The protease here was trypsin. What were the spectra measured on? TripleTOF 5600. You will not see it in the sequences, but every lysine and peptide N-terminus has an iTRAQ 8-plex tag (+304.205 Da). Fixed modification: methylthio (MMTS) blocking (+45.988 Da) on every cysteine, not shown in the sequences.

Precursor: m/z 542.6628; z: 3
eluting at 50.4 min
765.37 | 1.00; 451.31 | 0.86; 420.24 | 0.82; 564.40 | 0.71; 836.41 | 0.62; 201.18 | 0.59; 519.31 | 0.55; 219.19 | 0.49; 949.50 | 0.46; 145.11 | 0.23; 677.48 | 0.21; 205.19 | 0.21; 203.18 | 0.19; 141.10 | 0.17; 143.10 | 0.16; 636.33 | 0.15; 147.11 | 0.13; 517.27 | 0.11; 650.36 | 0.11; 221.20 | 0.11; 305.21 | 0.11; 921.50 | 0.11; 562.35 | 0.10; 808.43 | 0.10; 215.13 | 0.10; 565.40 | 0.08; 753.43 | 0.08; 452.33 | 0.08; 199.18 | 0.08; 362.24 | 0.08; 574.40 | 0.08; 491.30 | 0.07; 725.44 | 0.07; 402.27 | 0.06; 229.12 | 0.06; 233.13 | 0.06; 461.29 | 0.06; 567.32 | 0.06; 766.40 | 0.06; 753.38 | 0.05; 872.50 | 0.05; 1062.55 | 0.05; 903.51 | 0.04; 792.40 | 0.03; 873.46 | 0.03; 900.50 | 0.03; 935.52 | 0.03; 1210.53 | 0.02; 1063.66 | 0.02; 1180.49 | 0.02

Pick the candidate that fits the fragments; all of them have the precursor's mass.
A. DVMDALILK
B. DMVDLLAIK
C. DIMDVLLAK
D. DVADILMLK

(A)
Matched b and y fragment ions: 9 for A, 5 for B, 2 for C and 4 for D.

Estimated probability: 0.99
Peak assignments: y1 451.31 | y2 564.40 | y3 677.48 | b1 420.24 | b2 519.31 | b3 650.36 | b4 765.37 | b5 836.41 | b6 949.50 | a6 921.50